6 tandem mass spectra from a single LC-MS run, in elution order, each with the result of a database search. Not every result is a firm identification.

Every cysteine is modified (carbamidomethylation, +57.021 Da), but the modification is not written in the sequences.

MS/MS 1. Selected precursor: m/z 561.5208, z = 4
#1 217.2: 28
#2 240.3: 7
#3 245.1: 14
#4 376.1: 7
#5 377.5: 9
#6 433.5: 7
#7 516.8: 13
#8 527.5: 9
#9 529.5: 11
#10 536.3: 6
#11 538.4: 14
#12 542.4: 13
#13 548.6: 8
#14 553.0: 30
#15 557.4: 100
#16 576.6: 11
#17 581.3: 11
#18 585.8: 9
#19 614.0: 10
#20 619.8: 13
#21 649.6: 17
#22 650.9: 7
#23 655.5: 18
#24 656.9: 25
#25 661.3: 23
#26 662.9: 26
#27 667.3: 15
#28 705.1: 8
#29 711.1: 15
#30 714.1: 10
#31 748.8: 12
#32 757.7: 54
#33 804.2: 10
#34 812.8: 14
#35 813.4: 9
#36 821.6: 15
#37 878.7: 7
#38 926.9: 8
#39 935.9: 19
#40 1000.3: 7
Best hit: LMEDLQSEEDKGNHQN(deam)KVK
Conf.: tentative
Competing matches: LMEDLQSEEDKGN(deam)HQNKVK [tentative]; LMEDLQSEEDKGNHQ(deam)NKVK [speculative]
Observed mass: 2242.054 Da
Identified fragments under the best match: 557.4 precursor-H2O++++; 757.7 y13++; 217.2 a2; 935.9 b16++ or y16++; 649.6 y11++; 667.3 y17+++; 821.6 y14++; 245.1 b2; 538.4 b9++; 714.1 y12++; 527.5 y9++; 585.8 y15+++ or b15+++; 650.9 b11-H2O++; 1000.3 y17++; 433.5 y11+++

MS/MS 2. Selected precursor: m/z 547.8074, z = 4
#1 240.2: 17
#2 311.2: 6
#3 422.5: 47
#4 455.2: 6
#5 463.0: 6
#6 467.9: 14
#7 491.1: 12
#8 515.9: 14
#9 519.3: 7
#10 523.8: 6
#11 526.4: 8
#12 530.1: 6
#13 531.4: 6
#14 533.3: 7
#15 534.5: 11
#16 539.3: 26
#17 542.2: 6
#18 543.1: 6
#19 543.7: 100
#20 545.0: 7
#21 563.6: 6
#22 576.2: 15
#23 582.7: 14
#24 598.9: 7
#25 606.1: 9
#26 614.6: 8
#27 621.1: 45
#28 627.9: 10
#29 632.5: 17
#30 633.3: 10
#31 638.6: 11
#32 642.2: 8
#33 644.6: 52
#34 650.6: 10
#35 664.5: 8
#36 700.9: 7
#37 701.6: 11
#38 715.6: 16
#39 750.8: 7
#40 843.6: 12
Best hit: EKAN(deam)GSTVHIGIHPSKVAITK
Conf.: fair
Observed mass: 2187.200 Da
Identified fragments: 543.7 precursor-H2O++++; 644.6 y19+++; 621.1 y18+++; 632.5 y12++; 240.2 b2-H2O; 576.2 y11++; 582.7 y17+++; 467.9 y13+++; 843.6 y8; 534.5 y15+++; 664.5 b13-H2O++; 700.9 y13++; 311.2 b3-H2O; 563.6 y16+++; 531.4 y5

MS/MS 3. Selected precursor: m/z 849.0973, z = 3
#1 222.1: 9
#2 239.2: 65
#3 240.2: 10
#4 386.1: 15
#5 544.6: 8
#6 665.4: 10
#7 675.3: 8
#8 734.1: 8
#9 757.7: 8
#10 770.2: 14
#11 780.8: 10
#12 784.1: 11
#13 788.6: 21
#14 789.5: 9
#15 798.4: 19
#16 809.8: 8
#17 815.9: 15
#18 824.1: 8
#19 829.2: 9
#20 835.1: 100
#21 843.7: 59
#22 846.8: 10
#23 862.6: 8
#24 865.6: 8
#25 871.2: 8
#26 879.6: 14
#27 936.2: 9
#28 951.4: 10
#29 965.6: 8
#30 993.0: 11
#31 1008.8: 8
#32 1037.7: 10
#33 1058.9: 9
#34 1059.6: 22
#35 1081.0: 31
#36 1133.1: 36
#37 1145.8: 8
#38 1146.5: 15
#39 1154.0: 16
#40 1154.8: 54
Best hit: THFSGSGKLAGGDIEHYLLEK(carb)SR
Conf.: speculative
Observed mass: 2544.270 Da
Identified fragments: 239.2 b2; 1081.0 y20++; 788.6 y6; 1154.0 y21++; 815.9 y14++ or y22+++; 386.1 b3; 879.6 b17++; 780.8 y13++; 951.4 y7; 789.5 y6 isotope; 936.2 b18++; 1008.8 y18++; 675.3 y5

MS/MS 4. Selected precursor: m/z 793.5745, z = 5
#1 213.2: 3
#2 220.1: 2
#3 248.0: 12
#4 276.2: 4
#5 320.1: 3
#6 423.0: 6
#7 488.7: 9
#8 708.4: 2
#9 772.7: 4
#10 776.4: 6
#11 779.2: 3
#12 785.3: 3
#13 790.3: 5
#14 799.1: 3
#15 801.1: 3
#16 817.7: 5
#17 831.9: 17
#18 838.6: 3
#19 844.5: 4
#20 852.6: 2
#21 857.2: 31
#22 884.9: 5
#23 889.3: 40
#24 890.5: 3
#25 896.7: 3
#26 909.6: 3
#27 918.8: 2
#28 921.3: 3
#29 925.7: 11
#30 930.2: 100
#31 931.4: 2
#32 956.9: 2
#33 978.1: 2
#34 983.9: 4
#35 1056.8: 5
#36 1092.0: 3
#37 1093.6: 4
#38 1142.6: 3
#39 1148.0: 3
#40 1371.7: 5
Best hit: SCYETGERPEIESELAFESFRDILEMPDKVETR picked at isotope +1
Conf.: good
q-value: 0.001
Observed mass: 3962.836 Da (M+1 peak)
Identified fragments: 248.0 b2; 488.7 y8++; 423.0 y7++; 1056.8 y17++; 844.5 y7; 276.2 y2; 1092.0 y18++; 220.1 a2

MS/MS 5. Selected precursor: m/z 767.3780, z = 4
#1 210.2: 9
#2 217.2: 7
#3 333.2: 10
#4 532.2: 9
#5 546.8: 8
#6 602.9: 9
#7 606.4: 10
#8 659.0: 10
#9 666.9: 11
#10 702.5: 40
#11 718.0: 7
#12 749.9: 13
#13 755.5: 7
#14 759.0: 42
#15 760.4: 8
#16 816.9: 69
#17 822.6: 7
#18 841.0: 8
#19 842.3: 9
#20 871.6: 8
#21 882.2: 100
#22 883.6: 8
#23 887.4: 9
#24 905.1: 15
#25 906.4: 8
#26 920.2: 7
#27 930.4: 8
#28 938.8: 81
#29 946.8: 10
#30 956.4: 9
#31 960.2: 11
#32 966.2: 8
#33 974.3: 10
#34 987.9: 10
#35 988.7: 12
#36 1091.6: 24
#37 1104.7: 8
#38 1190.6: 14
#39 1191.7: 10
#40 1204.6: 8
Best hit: VKMINDFGWVIMDIAQTEPRDSGEWK picked at isotope +1
Conf.: firm
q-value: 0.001
Observed mass: 3065.483 Da (M+1 peak)
Identified fragments: 882.2 y15++; 938.8 y16++; 816.9 y14++; 759.0 y13++; 702.5 y12++; 1091.6 b9; 1190.6 b10; 749.9 y13-H2O++; 666.9 y11++; 333.2 y2; 606.4 y5; 974.3 y8; 1191.7 b10 isotope; 987.9 y17++; 946.8 y24+++; 659.0 y17+++; 956.4 y8-H2O; 887.4 b8-H2O; 602.9 y10++; 210.2 b2-H2O; 1204.6 y10; 718.0 b12++

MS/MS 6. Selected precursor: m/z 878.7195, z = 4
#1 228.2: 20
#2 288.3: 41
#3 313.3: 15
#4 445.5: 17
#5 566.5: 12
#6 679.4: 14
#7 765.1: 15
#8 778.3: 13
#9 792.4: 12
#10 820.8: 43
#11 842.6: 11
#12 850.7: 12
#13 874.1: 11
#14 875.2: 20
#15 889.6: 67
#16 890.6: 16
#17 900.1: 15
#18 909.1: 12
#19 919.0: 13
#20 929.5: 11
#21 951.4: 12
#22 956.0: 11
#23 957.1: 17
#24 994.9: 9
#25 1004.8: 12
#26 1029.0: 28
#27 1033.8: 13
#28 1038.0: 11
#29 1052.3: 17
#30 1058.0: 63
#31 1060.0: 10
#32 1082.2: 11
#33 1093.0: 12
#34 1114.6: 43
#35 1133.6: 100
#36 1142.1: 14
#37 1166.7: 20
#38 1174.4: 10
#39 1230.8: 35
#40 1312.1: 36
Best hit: IGGLSTDLYKEGLHFRIPWFQYPIIYDIR picked at isotope +1
Conf.: good
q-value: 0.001
Observed mass: 3510.849 Da (M+1 peak)
Identified fragments: 1133.6 y28+++; 889.6 y7; 1058.0 y25+++; 820.8 b21+++; 1114.6 y27+++; 288.3 y2; 1312.1 b22++; 1029.0 y24+++; 875.2 b22+++; 228.2 b3; 445.5 y7++; 890.6 y7 isotope; 313.3 a4; 679.4 y5; 919.0 y21+++; 792.4 y6; 1093.0 b19++; 951.4 b17++; 566.5 y4; 874.1 precursor-H2O++++; 994.9 y23+++

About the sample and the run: The sample was obtained from Caenorhabditis elegans. Experimental condition: strain: N2; genotype: wild type; material: whole worms; time: young adult; extract: amyloid enrichment (water-recovered, NaCl-precipitated insoluble fraction). Digestion protease: trypsin. Mass spectrometer: Orbitrap Fusion Lumos. Fragmentation method: HCD. Low-resolution MS/MS; allow 0.5 m/z on fragment masses.